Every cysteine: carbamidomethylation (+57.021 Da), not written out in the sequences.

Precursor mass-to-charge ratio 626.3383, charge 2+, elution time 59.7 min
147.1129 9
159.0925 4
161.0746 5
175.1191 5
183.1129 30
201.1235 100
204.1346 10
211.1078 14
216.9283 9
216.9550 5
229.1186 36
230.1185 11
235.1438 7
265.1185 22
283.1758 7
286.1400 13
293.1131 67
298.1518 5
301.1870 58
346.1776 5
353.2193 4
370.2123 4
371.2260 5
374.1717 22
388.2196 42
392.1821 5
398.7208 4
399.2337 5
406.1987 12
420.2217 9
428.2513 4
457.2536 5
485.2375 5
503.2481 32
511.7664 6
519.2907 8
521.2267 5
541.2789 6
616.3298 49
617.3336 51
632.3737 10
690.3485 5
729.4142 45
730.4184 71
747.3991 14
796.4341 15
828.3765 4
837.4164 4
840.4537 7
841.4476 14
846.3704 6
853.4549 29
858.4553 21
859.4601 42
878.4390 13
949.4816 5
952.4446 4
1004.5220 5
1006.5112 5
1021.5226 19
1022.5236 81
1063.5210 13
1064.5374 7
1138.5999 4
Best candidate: IDGLGPELGAGPR
ID confidence: very high, 99%
Theoretical neutral mass: 1250.6619 Da
Precursor mass error: +0.1 ppm
Share of listed intensity explained: 24%
Bonds covered: 6 of 12
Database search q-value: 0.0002
Protein match: Transmembrane protein 221 (TMEM221, E1BBA7)
Position in protein: 46-58
Taxon: Bos taurus
Precursor neutral mass: 1250.662 Da
Stretches of unproven order: I1-D2, P6-L8, G9-P12
Assigned peaks:
175.1191  y1
201.1235  a2
211.1078  b2-H2O
229.1186  b2
286.1400  b3
398.7208  y8++
457.2536  y5
617.3336  parent-H2O++
796.4341  y8
853.4549  y9
Likely also present: EVYELLDSPGK, 2+, precursor 625.32. Ions: y1 147.1129, y2 204.1346, y3 301.1870, y4 388.2196, b3 392.1821, y5 503.2481, b4 521.2267, y6 616.3298, y7 729.4142, b6 747.3991, y8 858.4553, y9 1021.5226

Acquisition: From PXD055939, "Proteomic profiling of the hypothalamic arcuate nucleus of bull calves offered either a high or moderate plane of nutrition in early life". The sample was prepared from Bos taurus. Sample details: material: hypothalamic arcuate nucleus. Proteolytic enzyme: trypsin. Mass spectrometer Q Exactive HF, fragmentation HCD.